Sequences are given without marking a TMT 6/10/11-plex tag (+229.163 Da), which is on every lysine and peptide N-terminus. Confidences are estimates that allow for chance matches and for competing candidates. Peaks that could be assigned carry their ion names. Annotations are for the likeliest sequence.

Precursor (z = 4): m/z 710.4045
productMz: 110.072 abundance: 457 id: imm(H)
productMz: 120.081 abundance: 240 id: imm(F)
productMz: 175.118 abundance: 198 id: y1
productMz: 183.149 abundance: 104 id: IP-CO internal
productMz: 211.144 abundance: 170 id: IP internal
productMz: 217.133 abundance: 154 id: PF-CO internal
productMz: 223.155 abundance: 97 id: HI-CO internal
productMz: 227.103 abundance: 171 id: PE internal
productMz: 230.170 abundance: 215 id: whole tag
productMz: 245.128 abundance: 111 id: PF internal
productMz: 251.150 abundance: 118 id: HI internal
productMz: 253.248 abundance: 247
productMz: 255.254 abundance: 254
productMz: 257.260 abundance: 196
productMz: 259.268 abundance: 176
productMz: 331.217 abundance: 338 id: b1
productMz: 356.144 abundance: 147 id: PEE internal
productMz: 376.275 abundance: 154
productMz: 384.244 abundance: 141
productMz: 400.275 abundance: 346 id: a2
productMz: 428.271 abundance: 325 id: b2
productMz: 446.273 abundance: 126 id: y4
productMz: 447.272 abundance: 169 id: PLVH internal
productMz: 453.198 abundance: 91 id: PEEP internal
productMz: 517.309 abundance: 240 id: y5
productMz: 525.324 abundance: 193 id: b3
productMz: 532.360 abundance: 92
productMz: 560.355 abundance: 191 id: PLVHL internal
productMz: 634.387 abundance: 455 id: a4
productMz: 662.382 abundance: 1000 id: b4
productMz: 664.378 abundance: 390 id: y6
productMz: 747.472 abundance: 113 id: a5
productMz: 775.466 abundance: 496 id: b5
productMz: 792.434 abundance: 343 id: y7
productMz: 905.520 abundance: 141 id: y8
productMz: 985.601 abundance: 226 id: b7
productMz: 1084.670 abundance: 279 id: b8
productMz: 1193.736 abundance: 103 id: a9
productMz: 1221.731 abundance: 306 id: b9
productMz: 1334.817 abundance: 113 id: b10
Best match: TPPHIPLVHLPEEPFLQFASALR
Confidence in the match: 99%
Modifications: only the fixed ones
Formula: C132[13C]4H209N32[15N]O33
Intensity explained: 87%
Bond coverage: 15 of 22
Order not shown by the fragments: P6-L7, P11-F15, S20-L22

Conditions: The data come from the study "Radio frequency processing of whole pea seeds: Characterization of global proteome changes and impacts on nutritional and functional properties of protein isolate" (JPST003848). Organism: Lathyrus oleraceus subsp. oleraceus. Sample conditions: material: seed protein isolate. Proteins were proteolysed with trypsin. Spectra were acquired on Q Exactive.